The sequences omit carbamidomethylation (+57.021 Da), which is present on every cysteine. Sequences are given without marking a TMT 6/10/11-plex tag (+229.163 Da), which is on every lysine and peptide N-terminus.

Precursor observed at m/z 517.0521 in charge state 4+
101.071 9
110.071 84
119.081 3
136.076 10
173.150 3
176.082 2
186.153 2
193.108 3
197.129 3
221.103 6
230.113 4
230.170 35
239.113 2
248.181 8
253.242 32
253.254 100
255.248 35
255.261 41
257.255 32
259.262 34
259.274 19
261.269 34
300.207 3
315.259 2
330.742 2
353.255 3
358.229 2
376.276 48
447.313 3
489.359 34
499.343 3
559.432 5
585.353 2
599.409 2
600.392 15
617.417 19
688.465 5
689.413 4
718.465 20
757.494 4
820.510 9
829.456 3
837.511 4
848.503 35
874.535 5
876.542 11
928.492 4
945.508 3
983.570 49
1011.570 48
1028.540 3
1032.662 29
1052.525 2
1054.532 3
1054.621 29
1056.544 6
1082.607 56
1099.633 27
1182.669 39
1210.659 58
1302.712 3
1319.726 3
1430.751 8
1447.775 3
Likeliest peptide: KTCYAQHTQIK
Confidence in the match: high
Competing matches: none close
Mods: only the fixed ones | Explained intensity: 56% | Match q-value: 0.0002 | Protein: Small ribosomal subunit protein eS1 (MGAL_10B057105, A0A8B6CX88)
Fragment annotation:
101.071 9 imm(Q)
110.071 84 imm(H)
119.081 3 ?
136.076 10 imm(Y)
173.150 3 ?
176.082 2 ?
186.153 2 ?
193.108 3 ?
197.129 3 ?
221.103 6 int(HT-H2O)
230.113 4 int(TQ)
230.170 35 cleaved tag
239.113 2 int(HT)
248.181 8 ?
253.242 32 ?
253.254 100 ?
255.248 35 ?
255.261 41 ?
257.255 32 ?
259.262 34 ?
259.274 19 ?
261.269 34 ?
300.207 3 ?
315.259 2 ?
330.742 2 ?
353.255 3 ?
358.229 2 ?
376.276 48 y1
447.313 3 ?
489.359 34 y2
499.343 3 ?
559.432 5 a1
585.353 2 ?
599.409 2 y3-H2O
600.392 15 y3-NH3
617.417 19 y3
688.465 5 ?
689.413 4 ?
718.465 20 y4
757.494 4 ?
820.510 9 a3
829.456 3 ?
837.511 4 y5-H2O
848.503 35 b3
874.535 5 ?
876.542 11 ?
928.492 4 ?
945.508 3 ?
983.570 49 a4
1011.570 48 b4
1028.540 3 ?
1032.662 29 ?
1052.525 2 ?
1054.532 3 ?
1054.621 29 y7
1056.544 6 ?
1082.607 56 b5
1099.633 27 ?
1182.669 39 a6
1210.659 58 b6
1302.712 3 ?
1319.726 3 ?
1430.751 8 b8-H2O
1447.775 3 ?

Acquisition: Species of origin: Mytilus galloprovincialis. Digest: trypsin. The measurements were made on LTQ Orbitrap Elite.